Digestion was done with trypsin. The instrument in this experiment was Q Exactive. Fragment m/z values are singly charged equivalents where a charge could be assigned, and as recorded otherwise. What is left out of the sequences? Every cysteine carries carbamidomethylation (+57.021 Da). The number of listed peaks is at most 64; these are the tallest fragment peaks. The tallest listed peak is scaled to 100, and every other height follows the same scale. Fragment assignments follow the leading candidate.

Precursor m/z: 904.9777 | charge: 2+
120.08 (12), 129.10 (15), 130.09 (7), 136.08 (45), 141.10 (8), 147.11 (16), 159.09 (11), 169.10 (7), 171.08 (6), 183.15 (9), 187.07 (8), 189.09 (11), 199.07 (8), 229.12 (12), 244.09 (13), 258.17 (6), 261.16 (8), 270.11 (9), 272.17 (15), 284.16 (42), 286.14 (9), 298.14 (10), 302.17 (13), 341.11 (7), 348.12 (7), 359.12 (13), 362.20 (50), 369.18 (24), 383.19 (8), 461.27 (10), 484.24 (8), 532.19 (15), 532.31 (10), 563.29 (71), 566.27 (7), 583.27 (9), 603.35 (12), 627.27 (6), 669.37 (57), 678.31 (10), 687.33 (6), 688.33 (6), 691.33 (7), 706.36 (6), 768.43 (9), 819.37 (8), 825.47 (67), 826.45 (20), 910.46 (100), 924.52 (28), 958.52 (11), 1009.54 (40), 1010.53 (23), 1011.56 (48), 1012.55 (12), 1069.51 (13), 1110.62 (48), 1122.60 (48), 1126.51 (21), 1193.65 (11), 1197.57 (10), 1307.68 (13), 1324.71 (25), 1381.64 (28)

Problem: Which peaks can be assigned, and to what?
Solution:
  147.11 y1 +K
  261.16 y2 +N
  362.20 y3 +T
  461.27 y4 +V
  532.31 y5 +A
  603.35 y6 +A
  910.46 y9 +GSY
  1009.54 y10 +V
  1122.60 y11 +L
  1193.65 y12 +A
  1307.68 y13 +N
  189.09 b2 +TS
  302.17 b3 +I
  687.33 b7
  129.10 y1-H2O
  130.09 y1-NH3
  171.08 b2-H2O
  284.16 b3-H2O
  484.24 b5-H2O
  136.08 Y immonium

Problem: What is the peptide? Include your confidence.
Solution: {"TSIAENALVGSYAAVTNK": "highly likely"}

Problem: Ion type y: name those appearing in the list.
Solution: y1, y2, y3, y4, y5, y6, y9, y10, y11, y12 and y13.